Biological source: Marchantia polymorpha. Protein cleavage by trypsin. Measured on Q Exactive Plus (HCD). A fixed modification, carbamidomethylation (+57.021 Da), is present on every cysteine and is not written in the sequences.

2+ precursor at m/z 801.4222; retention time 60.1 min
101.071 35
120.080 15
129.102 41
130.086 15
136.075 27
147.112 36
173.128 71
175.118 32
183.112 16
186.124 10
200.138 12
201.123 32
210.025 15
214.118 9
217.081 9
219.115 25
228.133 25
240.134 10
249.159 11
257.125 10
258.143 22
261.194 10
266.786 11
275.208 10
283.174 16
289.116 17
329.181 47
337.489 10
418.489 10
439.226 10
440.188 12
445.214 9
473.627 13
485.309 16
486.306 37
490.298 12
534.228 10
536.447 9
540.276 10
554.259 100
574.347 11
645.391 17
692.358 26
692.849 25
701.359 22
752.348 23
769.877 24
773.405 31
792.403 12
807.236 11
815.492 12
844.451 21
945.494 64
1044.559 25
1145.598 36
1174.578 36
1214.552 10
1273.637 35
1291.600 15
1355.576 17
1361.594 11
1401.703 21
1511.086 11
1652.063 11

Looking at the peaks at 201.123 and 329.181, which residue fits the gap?
The step is 128.058; glutamine (Q) has residue mass 128.059 and matches it.

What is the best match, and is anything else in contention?
TVQVDEDAVAADLKK (prob. 0.99)

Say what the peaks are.
- 147.112: y1
- 275.208: y2
- 574.347: y5
- 645.391: y6
- 815.492: y8
- 1174.578: y11
- 1401.703: y13
- 701.359: y13(2+)
- 201.123: b2
- 329.181: b3
- 1214.552: b12
- 129.102: y1-H2O
- 130.086: y1-NH3
- 485.309: y4-H2O
- 692.358: y13-H2O(2+)
- 692.849: y13-NH3(2+)
- 183.112: b2-H2O
- 173.128: a2
- 792.403: p-H2O(2+)
- 101.071: imm. Q